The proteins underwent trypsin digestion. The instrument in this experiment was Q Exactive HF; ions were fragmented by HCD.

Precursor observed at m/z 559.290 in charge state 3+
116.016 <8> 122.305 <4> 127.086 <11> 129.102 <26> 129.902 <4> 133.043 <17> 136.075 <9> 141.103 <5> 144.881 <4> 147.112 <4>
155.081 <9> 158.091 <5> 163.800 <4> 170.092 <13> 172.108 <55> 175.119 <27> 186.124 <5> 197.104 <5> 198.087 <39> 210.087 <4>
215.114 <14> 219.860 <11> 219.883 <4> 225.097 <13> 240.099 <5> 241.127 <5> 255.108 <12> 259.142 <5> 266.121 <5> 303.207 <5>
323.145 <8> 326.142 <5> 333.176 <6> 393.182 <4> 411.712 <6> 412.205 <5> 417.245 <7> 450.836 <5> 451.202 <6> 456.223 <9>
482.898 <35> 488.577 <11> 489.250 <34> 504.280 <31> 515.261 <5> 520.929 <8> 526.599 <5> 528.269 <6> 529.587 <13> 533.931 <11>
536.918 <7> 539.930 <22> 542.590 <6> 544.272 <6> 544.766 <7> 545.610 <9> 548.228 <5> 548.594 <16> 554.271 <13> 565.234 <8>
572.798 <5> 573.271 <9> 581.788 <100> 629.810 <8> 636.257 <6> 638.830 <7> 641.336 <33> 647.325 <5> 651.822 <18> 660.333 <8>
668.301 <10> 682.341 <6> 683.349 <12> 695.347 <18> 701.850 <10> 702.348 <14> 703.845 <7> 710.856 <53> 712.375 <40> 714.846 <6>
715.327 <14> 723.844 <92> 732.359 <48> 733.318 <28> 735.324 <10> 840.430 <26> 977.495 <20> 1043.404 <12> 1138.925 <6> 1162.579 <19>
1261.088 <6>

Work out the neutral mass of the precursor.
1674.848 Da, the result of (m/z minus 1.00728) times 3.

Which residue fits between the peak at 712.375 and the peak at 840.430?
The separation is 128.055, consistent with glutamine (Q) at residue mass 128.059.

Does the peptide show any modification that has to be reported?
No reportable modification.

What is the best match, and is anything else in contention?
GRGSRGQHQAHSLER, probability 99%

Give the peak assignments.
ion	m/z
y1 +R	175.119
y3 +LE	417.245
y4 +S	504.280
y5 +H	641.336
y6 +A	712.375
y7 +Q	840.430
y8 +H	977.495
y8 2+	489.250
y10 +GQ	1162.579
y10 2+	581.788
y1-NH3	158.091
y6-NH3	695.347
y7-H2O 2+	411.712
y7-NH3 2+	412.205
y9-H2O 2+	544.272
y9-NH3 2+	544.766
y10-NH3 2+	573.271
b2-NH3	197.104
b6-NH3	554.271
b7-NH3	682.341
int. GQH	323.145
int. GQHQ	451.202

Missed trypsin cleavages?
2, located after R2 and R5.

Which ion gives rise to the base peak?
m/z 581.788: y10 2+, the last 10 residues (GQHQAHSLER), charge 2+.